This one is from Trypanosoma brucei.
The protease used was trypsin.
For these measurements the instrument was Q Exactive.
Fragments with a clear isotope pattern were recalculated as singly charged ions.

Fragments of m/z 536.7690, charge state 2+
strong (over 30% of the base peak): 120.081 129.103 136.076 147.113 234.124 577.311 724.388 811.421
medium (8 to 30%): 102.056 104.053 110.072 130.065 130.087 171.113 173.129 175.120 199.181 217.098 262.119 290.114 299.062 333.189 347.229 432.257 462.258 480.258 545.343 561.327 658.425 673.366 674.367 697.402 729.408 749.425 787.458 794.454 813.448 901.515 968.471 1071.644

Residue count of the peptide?
9 amino acid residues.

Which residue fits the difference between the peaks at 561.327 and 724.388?
The match is tyrosine (Y): gap 163.061, residue mass 163.063.

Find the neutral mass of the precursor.
The calculation (m/z − 1.00728) × 2 returns 1071.523 Da.

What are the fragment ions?
y1+	147.113
y3+	347.229
y4+	462.258
y5+	561.327
y6+	724.388
y7+	811.421
b2+	262.119
y1-H2O+	129.103
y1-NH3+	130.087
a2+	234.124
Imm-F	120.081
Imm-Y	136.076

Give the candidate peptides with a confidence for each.
NFSYVDSIK
ID confidence: 0.99

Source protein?
DNA/RNA-binding protein Alba-like domain-containing protein (Tb11.02.2030, Q385X2), residues 22 to 30.